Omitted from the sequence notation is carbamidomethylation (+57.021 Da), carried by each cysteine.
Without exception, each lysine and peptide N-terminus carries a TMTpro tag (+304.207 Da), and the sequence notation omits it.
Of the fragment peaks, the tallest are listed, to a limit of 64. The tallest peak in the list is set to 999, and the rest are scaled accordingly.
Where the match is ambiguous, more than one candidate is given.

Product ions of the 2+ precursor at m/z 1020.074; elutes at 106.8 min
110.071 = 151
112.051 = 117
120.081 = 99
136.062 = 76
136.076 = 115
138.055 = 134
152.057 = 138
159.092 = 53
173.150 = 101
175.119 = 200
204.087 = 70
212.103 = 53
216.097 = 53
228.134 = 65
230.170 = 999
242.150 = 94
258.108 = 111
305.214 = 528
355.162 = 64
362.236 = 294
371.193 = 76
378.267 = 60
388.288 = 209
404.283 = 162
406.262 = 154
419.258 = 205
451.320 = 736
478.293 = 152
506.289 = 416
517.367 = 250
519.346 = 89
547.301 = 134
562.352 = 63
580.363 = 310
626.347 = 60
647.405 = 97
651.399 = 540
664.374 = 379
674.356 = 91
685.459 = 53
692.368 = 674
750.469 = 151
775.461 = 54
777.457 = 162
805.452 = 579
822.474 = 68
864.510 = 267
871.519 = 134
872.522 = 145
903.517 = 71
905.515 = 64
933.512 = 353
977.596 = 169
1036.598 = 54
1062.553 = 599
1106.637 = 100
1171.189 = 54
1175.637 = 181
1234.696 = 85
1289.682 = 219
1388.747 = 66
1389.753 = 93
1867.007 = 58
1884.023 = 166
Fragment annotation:
159.092 immonium W
228.134 int(IN)
242.150 int(IQ)
258.108 int(QE)
305.214 intact tag
362.236 b1
371.193 int(IQE)
419.258 b2
451.320 y1
478.293 a3
506.289 b3
562.352 y2-H2O
580.363 y2
651.399 y3
664.374 a4
674.356 b4-H2O
692.368 b4
750.469 y4
777.457 a5
805.452 b5
864.510 y5
905.515 a6
933.512 b6
977.596 y6
1062.553 b7
1106.637 y7
1175.637 b8
1234.696 y8
1289.682 b9
1388.747 b10
1389.753 b10 iso1
Putative peptide: GGSWIQEINVAEK - near certain, 99%
Modified residues: only the fixed ones
Molecular formula: C79[13C]14H149N19[15N]4O27
Bonds covered: 12 of 12
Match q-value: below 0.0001
Taxon: Homo sapiens
Neutral mass: 2038.133 Da
Residues whose order the peaks leave open: none

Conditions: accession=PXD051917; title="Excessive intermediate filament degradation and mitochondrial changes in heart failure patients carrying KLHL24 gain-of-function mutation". Organism: Homo sapiens. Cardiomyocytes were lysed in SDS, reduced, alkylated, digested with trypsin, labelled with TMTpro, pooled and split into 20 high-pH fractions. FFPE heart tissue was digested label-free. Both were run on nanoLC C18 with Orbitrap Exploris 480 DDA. Protease used: trypsin. For these measurements the instrument was Orbitrap Exploris 480 and fragmentation was done by HCD.